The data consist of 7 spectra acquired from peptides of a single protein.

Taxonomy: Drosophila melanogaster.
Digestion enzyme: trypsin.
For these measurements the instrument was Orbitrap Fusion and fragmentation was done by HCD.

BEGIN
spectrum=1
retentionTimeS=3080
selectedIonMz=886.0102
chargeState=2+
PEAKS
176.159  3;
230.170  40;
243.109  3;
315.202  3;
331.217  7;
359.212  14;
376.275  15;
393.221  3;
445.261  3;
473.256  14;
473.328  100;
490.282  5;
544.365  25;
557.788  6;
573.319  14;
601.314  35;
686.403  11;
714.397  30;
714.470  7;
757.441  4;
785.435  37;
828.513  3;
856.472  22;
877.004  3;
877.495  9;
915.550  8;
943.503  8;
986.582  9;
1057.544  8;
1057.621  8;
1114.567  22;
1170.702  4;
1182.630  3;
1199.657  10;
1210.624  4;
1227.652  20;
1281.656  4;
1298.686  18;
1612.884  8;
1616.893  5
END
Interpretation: [+229.1629]-ENQLAASNGLAPK[+229.1629]
Reliability: firm, 99%
Fragment assignments: 230.170 = cleaved tag, 243.109 = int. NQ, 331.217 = a1, 359.212 = b1, 376.275 = y1, 445.261 = a2, 473.256 = b2, 473.328 = y2, 544.365 = y3, 573.319 = a3, 601.314 = b3, 686.403 = a4, 714.397 = b4, 714.470 = y5, 757.441 = a5, 785.435 = b5, 828.513 = y6, 856.472 = b6, 877.004 = parent-H2O^2, 877.495 = parent-NH3^2, 915.550 = y7, 943.503 = b7, 986.582 = y8, 1057.544 = b8, 1057.621 = y9, 1114.567 = b9, 1170.702 = y10, 1199.657 = a10, 1210.624 = b10-NH3, 1227.652 = b10, 1281.656 = b11-NH3, 1298.686 = b11

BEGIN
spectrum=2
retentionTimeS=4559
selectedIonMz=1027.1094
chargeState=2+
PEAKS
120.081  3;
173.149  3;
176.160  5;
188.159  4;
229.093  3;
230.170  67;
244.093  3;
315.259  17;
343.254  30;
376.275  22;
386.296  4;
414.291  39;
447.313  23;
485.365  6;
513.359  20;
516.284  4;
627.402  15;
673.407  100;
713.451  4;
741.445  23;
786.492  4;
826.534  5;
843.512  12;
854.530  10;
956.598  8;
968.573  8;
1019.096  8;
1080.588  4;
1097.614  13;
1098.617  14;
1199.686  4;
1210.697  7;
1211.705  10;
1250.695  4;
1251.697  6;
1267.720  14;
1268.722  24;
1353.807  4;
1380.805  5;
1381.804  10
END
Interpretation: [+229.1629]-IAVNNLNELGIPEAK[+229.1629]
Reliability: firm, 99%
Fragment assignments: 229.093 = int. NN, 230.170 = cleaved tag, 244.093 = int. NE, 315.259 = a1, 343.254 = b1, 376.275 = y1, 386.296 = a2, 414.291 = b2, 447.313 = y2, 485.365 = a3, 513.359 = b3, 627.402 = b4, 673.407 = y4, 713.451 = a5, 741.445 = b5, 786.492 = y5, 826.534 = a6, 843.512 = y6, 854.530 = b6, 956.598 = y7, 968.573 = b7, 1080.588 = b8-NH3, 1097.614 = b8, 1098.617 = b8 isotope, 1199.686 = y9, 1210.697 = b9, 1211.705 = b9 isotope, 1250.695 = b10-NH3, 1251.697 = b10-NH3 isotope, 1267.720 = b10, 1380.805 = b11

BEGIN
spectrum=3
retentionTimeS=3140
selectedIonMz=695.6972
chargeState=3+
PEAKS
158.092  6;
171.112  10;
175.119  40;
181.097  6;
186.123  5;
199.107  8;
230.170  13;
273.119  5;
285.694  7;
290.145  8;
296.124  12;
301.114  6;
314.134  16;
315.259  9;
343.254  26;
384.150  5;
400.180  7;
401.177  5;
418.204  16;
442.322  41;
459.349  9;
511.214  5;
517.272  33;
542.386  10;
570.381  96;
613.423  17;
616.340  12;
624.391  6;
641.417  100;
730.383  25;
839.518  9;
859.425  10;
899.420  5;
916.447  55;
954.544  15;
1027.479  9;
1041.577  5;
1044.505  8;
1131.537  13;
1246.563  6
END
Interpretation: [+229.1629]-LVQAPTDSQGENVVQDR
Reliability: firm, 99%
Fragment assignments: 158.092 = y1-NH3, 171.112 = int. PT-CO, 175.119 = y1, 181.097 = int. PT-H2O, 199.107 = int. PT, 230.170 = cleaved tag, 273.119 = y2-NH3, 290.145 = y2, 296.124 = int. PTD-H2O, 301.114 = int. GEN, 314.134 = int. PTD, 315.259 = a1, 343.254 = b1, 400.180 = int. GENV, 401.177 = y3-NH3, 418.204 = y3, 442.322 = b2, 517.272 = y4, 542.386 = a3, 570.381 = b3, 613.423 = a4, 616.340 = y5, 624.391 = b4-NH3, 641.417 = b4, 730.383 = y6, 839.518 = b6, 859.425 = y7, 899.420 = y8-NH3, 916.447 = y8, 954.544 = b7, 1027.479 = y9-NH3, 1041.577 = b8, 1044.505 = y9, 1131.537 = y10, 1246.563 = y11

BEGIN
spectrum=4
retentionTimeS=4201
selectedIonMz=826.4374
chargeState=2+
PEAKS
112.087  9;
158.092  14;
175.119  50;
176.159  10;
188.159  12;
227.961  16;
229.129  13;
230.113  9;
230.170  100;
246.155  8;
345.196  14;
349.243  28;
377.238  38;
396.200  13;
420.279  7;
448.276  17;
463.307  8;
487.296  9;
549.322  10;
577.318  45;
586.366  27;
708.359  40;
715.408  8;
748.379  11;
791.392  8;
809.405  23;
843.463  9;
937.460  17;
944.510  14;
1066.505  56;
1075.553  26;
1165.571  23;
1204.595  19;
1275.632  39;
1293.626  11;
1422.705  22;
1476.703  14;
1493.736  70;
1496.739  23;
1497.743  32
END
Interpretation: [+229.1629]-FAEMTQEVQIAR
Reliability: firm, 99%
Fragment assignments: 112.087 = imm. R-NH3, 158.092 = y1-NH3, 175.119 = y1, 229.129 = y2-NH3, 230.113 = int. TQ, 230.170 = cleaved tag, 246.155 = y2, 349.243 = a1, 377.238 = b1, 420.279 = a2, 448.276 = b2, 487.296 = y4, 549.322 = a3, 577.318 = b3, 586.366 = y5, 708.359 = b4, 715.408 = y6, 791.392 = b5-H2O, 809.405 = b5, 843.463 = y7, 937.460 = b6, 944.510 = y8, 1066.505 = b7, 1075.553 = y9, 1165.571 = b8, 1204.595 = y10, 1275.632 = y11, 1293.626 = b9

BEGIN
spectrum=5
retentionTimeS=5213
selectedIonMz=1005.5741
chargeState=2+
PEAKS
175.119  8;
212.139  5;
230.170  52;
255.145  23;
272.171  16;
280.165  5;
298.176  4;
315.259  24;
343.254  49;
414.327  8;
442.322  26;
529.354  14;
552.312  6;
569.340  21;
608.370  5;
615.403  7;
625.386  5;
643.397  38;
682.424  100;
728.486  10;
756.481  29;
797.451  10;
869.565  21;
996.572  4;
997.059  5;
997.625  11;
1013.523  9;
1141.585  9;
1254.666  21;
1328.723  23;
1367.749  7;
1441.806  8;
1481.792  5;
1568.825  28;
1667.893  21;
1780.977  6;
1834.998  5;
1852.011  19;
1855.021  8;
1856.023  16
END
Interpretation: [+229.1629]-LVSNILQSEDLPSLPR
Reliability: firm, 99%
Fragment assignments: 175.119 = y1, 230.170 = cleaved tag, 255.145 = y2-NH3, 272.171 = y2, 280.165 = int. LPS-H2O, 298.176 = int. LPS, 315.259 = a1, 343.254 = b1, 414.327 = a2, 442.322 = b2, 529.354 = b3, 552.312 = y5-NH3, 569.340 = y5, 615.403 = a4, 625.386 = b4-H2O, 643.397 = b4, 682.424 = y6, 728.486 = a5, 756.481 = b5, 797.451 = y7, 869.565 = b6, 996.572 = parent-H2O^2, 997.059 = parent-NH3^2, 997.625 = b7, 1013.523 = y9, 1141.585 = y10, 1254.666 = y11, 1328.723 = b10, 1367.749 = y12, 1441.806 = b11, 1481.792 = y13, 1568.825 = y14, 1667.893 = y15

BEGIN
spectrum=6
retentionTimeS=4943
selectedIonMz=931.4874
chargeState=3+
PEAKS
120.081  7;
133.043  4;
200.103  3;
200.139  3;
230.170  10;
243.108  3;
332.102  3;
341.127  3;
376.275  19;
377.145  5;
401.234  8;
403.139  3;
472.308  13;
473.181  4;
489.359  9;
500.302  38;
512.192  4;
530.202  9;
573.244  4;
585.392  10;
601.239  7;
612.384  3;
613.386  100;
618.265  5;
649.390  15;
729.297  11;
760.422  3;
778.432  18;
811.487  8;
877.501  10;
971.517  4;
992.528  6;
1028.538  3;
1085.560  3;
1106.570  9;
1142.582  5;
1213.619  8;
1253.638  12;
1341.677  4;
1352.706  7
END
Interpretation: [+229.1629]-GNVIPTC[+57.0215]GGGAQVVFNDVEC[+57.0215]LK[+229.1629]
Reliability: firm, 99%
Fragment assignments: 120.081 = imm. F, 133.043 = imm. C(cam), 200.103 = int. AQ, 230.170 = cleaved tag, 243.108 = int. GGGA, 332.102 = int. C[+57.0215]GGG, 376.275 = y1, 377.145 = int. FND, 401.234 = b2, 472.308 = a3, 473.181 = int. PTC[+57.0215]GG, 489.359 = y2, 500.302 = b3, 530.202 = int. PTC[+57.0215]GGG, 585.392 = a4, 613.386 = b4, 649.390 = y3, 760.422 = y4-H2O, 778.432 = y4, 811.487 = b6, 877.501 = y5, 971.517 = b7, 992.528 = y6, 1028.538 = b8, 1085.560 = b9, 1106.570 = y7, 1142.582 = b10, 1213.619 = b11, 1253.638 = y8, 1341.677 = b12, 1352.706 = y9

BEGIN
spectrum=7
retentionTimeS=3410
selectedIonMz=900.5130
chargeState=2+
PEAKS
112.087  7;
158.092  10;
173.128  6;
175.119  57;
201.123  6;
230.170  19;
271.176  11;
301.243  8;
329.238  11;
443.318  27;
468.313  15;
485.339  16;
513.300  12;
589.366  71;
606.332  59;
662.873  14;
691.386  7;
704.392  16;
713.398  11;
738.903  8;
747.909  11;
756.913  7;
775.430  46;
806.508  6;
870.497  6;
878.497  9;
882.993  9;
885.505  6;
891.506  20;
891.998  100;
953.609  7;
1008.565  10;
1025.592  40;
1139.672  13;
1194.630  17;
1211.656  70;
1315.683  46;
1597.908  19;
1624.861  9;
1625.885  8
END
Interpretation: [+229.1629]-VRPLQSDADLTSLR
Reliability: firm, 99%
Fragment assignments: 112.087 = imm. R-NH3, 158.092 = y1-NH3, 173.128 = int. SL-CO, 175.119 = y1, 201.123 = int. SL, 230.170 = cleaved tag, 271.176 = y2-NH3, 301.243 = a1, 329.238 = b1, 468.313 = b2-NH3, 485.339 = b2, 513.300 = b7^2, 589.366 = y5, 606.332 = b9^2, 662.873 = b10^2, 704.392 = y6, 713.398 = b11^2, 747.909 = b12-H2O^2, 756.913 = b12^2, 775.430 = y7, 806.508 = b5-NH3, 891.506 = parent-H2O^2, 891.998 = parent-NH3^2, 1008.565 = b7-NH3, 1025.592 = b7, 1194.630 = b9-NH3, 1211.656 = b9, 1315.683 = y12

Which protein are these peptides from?
Kinesin-like protein (pav, Q8SXT9).

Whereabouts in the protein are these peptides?
VRPLQSDADLTSLR (43-56), LVQAPTDSQGENVVQDR (321-337), ENQLAASNGLAPK (388-400), FAEMTQEVQIAR (445-456), IAVNNLNELGIPEAK (479-493), LVSNILQSEDLPSLPR (678-693), GNVIPTCGGGAQVVFNDVECLK (812-833).

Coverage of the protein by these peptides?
109/887 residues (12%).